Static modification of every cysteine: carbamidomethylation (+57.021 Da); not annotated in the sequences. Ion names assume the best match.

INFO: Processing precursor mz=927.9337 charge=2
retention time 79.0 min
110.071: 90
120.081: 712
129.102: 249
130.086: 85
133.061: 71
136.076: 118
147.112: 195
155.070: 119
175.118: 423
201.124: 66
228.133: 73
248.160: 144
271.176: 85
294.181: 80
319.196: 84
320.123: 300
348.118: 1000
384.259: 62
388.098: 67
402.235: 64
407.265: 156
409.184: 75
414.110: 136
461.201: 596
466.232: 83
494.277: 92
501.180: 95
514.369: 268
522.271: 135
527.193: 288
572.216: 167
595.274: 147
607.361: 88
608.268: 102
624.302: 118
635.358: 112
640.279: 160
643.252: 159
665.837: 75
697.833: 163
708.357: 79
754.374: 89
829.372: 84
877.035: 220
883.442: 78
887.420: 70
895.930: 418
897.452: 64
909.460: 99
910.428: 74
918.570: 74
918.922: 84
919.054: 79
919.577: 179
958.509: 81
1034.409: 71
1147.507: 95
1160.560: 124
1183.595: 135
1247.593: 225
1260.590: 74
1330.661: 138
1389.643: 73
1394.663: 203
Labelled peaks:
y1 +K	147.112
y2 +T	248.160
y3 +A	319.196
y4 +M[+15.9949]	466.232
y5 +E	595.274
y6 +I	708.357
y8 +HL	958.509
y10 +SD	1160.560
y11 +S	1247.593
y11++	624.302
y12 +F	1394.663
y12++	697.833
y13++ +L	754.374
b3 +[+27.9949]-GDF	348.118
b4 +L	461.201
b5 +F	608.268
b9	1034.409
b10 +L	1147.507
b11 +I	1260.590
y1-H2O	129.102
y1-NH3	130.086
y4-CH4SO	402.235
y11-CH4SO	1183.595
y12-CH4SO	1330.661
y12-CH4SO++	665.837
a3	320.123
precursor-CH4SO++	895.930
precursor-H2O++	918.922
imm(H)	110.071
imm(F)	120.081
Best match: [+27.9949]-GDFLFSSDHLIEM[+15.9949]ATK [probable]
Modifications: formylation on the N-terminus and oxidation on M13
Chemical formula: C82H123N19O28S
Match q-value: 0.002
Protein match: Unconventional myosin-Ib (MYO1B, O43795)
Organism: Homo sapiens
Order taken from the database: G1-F3, S7-D8

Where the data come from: Sample from Homo sapiens. Experimental condition: material: cells; treatment: bait: FLAG-S-USP46; extract: tandem affinity purification (anti-FLAG then S-protein). The proteins underwent trypsin digestion. Note that the data were acquired on Q Exactive with HCD fragmentation.